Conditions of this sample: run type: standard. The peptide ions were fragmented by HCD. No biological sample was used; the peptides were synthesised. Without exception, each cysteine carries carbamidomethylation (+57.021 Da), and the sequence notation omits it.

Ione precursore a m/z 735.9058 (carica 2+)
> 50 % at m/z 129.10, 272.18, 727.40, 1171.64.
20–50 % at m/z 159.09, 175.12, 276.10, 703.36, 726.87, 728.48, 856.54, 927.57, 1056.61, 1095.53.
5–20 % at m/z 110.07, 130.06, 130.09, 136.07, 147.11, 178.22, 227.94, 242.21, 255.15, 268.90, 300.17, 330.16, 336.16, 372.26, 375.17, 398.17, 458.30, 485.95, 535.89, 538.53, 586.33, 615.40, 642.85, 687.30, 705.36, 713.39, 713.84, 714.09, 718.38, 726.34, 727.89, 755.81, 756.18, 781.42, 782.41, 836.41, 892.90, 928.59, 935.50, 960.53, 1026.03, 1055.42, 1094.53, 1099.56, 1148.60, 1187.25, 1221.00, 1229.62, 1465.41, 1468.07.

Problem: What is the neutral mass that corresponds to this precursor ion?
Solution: 1469.797 Da, from (m/z − 1.00728) × 2.

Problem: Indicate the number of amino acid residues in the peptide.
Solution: A total of 12 residues.

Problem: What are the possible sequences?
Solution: WIDEAQLSRPKK
Assignment confidence: high, 99%

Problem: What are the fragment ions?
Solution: y1-H2O at 129.10, y1-NH3 at 130.09, y1 at 147.11, imm(W) at 159.09, a2 at 272.18, b2 at 300.17, y3 at 372.26, y10(2+) at 586.33, y5 at 615.40, parent-NH3(2+) at 727.40, y6 at 728.48, y7 at 856.54, y8 at 927.57, y9 at 1056.61, b9 at 1099.56, y10 at 1171.64